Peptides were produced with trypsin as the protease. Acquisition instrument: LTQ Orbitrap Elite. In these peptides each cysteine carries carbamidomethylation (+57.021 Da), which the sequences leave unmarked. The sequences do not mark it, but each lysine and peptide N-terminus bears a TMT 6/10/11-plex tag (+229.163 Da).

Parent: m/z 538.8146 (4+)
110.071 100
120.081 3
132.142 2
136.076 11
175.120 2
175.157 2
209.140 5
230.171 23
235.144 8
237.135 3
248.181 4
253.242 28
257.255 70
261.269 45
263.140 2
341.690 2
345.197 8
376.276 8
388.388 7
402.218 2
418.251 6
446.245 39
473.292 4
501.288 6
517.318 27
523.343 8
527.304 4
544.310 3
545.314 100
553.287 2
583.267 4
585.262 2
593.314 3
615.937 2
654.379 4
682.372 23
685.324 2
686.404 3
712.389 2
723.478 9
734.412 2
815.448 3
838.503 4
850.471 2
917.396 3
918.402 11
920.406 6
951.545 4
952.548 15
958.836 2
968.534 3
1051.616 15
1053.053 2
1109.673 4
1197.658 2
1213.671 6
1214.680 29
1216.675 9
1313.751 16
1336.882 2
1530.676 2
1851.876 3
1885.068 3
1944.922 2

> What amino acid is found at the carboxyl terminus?
K, lysine.

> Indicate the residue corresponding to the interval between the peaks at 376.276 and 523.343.
Between the peaks lies a gap of 147.067, matching phenylalanine (F), for which the residue mass is 147.068.

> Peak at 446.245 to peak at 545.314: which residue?
The spacing of 99.069 matches valine (V), whose residue mass is 99.068.

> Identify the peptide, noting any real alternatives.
{"DTVHVYVNDKFK": 0.99}

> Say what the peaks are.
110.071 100 H immonium
120.081 3 F immonium
132.142 2 ?
136.076 11 Y immonium
175.120 2 ?
175.157 2 ?
209.140 5 int(VH-CO)
230.171 23 intact tag
235.144 8 int(VY-CO)
237.135 3 int(VH)
248.181 4 ?
253.242 28 ?
257.255 70 ?
261.269 45 ?
263.140 2 int(VY)
341.690 2 b4(2+)
345.197 8 b1
376.276 8 y1
388.388 7 ?
402.218 2 ?
418.251 6 a2
446.245 39 b2
473.292 4 int(DK)
501.288 6 ?
517.318 27 a3
523.343 8 y2
527.304 4 b3-H2O
544.310 3 ?
545.314 100 b3
553.287 2 ?
583.267 4 ?
585.262 2 ?
593.314 3 ?
615.937 2 ?
654.379 4 a4
682.372 23 b4
685.324 2 ?
686.404 3 y7(2+)
712.389 2 ?
723.478 9 ?
734.412 2 ?
815.448 3 b10(2+)
838.503 4 ?
850.471 2 ?
917.396 3 ?
918.402 11 ?
920.406 6 ?
951.545 4 ?
952.548 15 ?
958.836 2 ?
968.534 3 ?
1051.616 15 ?
1053.053 2 ?
1109.673 4 y5
1197.658 2 ?
1213.671 6 ?
1214.680 29 ?
1216.675 9 ?
1313.751 16 ?
1336.882 2 ?
1530.676 2 ?
1851.876 3 ?
1885.068 3 ?
1944.922 2 ?

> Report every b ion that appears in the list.
b1, b2, b3, b4 and b10.

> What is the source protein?
Galectin (MGAL_10B009328, A0A8B6G7F6), residues 126 to 137.

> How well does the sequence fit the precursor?
The theoretical m/z is 538.8147, which gives an error of -0.2 ppm.